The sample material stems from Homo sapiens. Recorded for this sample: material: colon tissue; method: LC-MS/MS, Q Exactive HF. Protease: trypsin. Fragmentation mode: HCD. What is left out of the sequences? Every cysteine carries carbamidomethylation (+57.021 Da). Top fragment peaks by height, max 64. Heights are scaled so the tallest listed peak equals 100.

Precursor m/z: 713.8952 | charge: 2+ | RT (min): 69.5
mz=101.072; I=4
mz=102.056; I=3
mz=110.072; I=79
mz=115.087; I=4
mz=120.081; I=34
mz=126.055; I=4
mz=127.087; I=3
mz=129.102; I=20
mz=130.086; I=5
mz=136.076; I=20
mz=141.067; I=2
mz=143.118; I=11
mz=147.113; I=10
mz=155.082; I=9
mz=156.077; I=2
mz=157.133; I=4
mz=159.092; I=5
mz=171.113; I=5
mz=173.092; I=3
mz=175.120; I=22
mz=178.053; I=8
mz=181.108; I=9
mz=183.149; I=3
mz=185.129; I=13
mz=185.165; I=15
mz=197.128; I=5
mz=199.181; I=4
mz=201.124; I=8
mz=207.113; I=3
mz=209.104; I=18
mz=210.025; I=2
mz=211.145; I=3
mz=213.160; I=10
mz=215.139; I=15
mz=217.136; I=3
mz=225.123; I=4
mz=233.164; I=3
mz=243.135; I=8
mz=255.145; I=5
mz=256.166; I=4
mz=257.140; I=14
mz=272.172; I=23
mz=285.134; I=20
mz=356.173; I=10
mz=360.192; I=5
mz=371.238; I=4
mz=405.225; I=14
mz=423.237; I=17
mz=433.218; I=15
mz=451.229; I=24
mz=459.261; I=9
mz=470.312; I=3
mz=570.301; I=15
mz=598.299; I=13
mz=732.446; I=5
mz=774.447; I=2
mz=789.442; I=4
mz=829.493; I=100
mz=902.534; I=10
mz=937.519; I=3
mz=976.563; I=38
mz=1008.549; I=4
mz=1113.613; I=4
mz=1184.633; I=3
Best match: ELAHFPYVVVPR - very high, 99%
Modifications: none | Monoisotopic mass: 1425.7769 Da | Explained intensity: 74% | Bonds covered: 9 of 11 | Source protein: Uncharacterized aarF domain-containing protein kinase 5 (ADCK5, Q3MIX3) | Position in protein: 291-302 | Taxon: Homo sapiens
What each peak is:
mz=101.072; I=4; label=unknown
mz=102.056; I=3; label=a1
mz=110.072; I=79; label=Imm-H
mz=115.087; I=4; label=unknown
mz=120.081; I=34; label=Imm-F
mz=126.055; I=4; label=unknown
mz=127.087; I=3; label=unknown
mz=129.102; I=20; label=unknown
mz=130.086; I=5; label=unknown
mz=136.076; I=20; label=Imm-Y
mz=141.067; I=2; label=unknown
mz=143.118; I=11; label=unknown
mz=147.113; I=10; label=unknown
mz=155.082; I=9; label=unknown
mz=156.077; I=2; label=unknown
mz=157.133; I=4; label=internal-LA-CO
mz=159.092; I=5; label=unknown
mz=171.113; I=5; label=unknown
mz=173.092; I=3; label=unknown
mz=175.120; I=22; label=y1
mz=178.053; I=8; label=unknown
mz=181.108; I=9; label=internal-AH-CO
mz=183.149; I=3; label=unknown
mz=185.129; I=13; label=internal-LA
mz=185.165; I=15; label=unknown
mz=197.128; I=5; label=internal-VP
mz=199.181; I=4; label=unknown
mz=201.124; I=8; label=unknown
mz=207.113; I=3; label=unknown
mz=209.104; I=18; label=internal-AH
mz=210.025; I=2; label=unknown
mz=211.145; I=3; label=unknown
mz=213.160; I=10; label=unknown
mz=215.139; I=15; label=a2
mz=217.136; I=3; label=unknown
mz=225.123; I=4; label=b2-H2O
mz=233.164; I=3; label=unknown
mz=243.135; I=8; label=b2
mz=255.145; I=5; label=y2-NH3
mz=256.166; I=4; label=unknown
mz=257.140; I=14; label=internal-HF-CO
mz=272.172; I=23; label=y2
mz=285.134; I=20; label=internal-HF
mz=356.173; I=10; label=internal-AHF
mz=360.192; I=5; label=internal-PYV
mz=371.238; I=4; label=y3
mz=405.225; I=14; label=unknown
mz=423.237; I=17; label=a4
mz=433.218; I=15; label=b4-H2O
mz=451.229; I=24; label=b4
mz=459.261; I=9; label=internal-PYVV
mz=470.312; I=3; label=y4
mz=570.301; I=15; label=a5
mz=598.299; I=13; label=b5
mz=732.446; I=5; label=y6
mz=774.447; I=2; label=unknown
mz=789.442; I=4; label=unknown
mz=829.493; I=100; label=y7
mz=902.534; I=10; label=unknown
mz=937.519; I=3; label=unknown
mz=976.563; I=38; label=y8
mz=1008.549; I=4; label=unknown
mz=1113.613; I=4; label=y9
mz=1184.633; I=3; label=unknown